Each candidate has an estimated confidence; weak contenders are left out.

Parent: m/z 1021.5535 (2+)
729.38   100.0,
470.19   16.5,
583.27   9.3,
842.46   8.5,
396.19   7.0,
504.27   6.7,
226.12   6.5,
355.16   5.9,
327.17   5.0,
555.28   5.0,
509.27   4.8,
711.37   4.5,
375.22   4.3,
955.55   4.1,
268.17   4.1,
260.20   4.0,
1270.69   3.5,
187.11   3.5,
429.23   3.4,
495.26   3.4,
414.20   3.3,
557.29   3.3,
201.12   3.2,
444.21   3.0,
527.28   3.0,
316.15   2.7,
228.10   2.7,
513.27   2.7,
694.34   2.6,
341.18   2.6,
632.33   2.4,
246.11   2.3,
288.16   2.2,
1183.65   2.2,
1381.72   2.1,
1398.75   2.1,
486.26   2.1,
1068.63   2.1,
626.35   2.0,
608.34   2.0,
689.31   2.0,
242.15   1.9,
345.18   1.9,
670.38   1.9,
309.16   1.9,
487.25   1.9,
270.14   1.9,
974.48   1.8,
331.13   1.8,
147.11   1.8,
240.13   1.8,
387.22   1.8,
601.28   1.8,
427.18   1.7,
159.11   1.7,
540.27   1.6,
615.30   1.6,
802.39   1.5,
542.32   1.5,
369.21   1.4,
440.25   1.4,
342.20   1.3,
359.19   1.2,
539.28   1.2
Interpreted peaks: 147.11 is y1 +K; 260.20 is y2 +L; 375.22 is y3 +D; 504.27 is y4 +E; 632.33 is y5 +Q; 729.38 is y6 +P; 842.46 is y7 +I; 955.55 is y8 +L; 1068.63 is y9 +I; 1183.65 is y10 +D; 1270.69 is y11 +S; 1398.75 is y12 +Q; 187.11 is b2 +VS; 387.22 is b4 +VT; 974.48 is b10; 486.26 is y4-H2O; 615.30 is y5-NH3; 711.37 is y6-H2O; 1381.72 is y12-NH3; 268.17 is b3-H2O; 369.21 is b4-H2O; 513.27 is b6-H2O; 626.35 is b7-H2O; 159.11 is a2; 201.12 is int(VT); 226.12 is int(PQ); 228.10 is int(TGS-H2O); 242.15 is int(IQ); 246.11 is int(TGS); 270.14 is int(SVT-H2O); 288.16 is int(SVT); 316.15 is int(SDI); 331.13 is int(QSD); 342.20 is int(DIL); 345.18 is int(SVTG); 355.16 is int(PQE); 359.19 is int(TGSI); 429.23 is int(SDIL); 444.21 is int(IQSD); 470.19 is int(PQED); 583.27 is int(PQEDL)
Candidates, best first:
1) VSVTGSIQSDILIPQEDLK	secure
Calculated monoisotopic mass: 2041.0943 Da
Precursor mass error: -0.9 ppm
Explained intensity: 79%
Bond coverage: 14 of 18
Observed mass: 2041.092 Da

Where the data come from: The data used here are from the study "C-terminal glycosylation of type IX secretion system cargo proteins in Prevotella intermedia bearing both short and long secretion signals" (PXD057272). Derived from Prevotella intermedia ATCC 25611 = DSM 20706. Recorded for this sample: strain: ATCC 25611; medium: brain-heart infusion and tryptic soy broth with hemin, vitamin K and cysteine; time: 24 h growth. Peptides were produced with trypsin as the protease. Run on Orbitrap Fusion Lumos.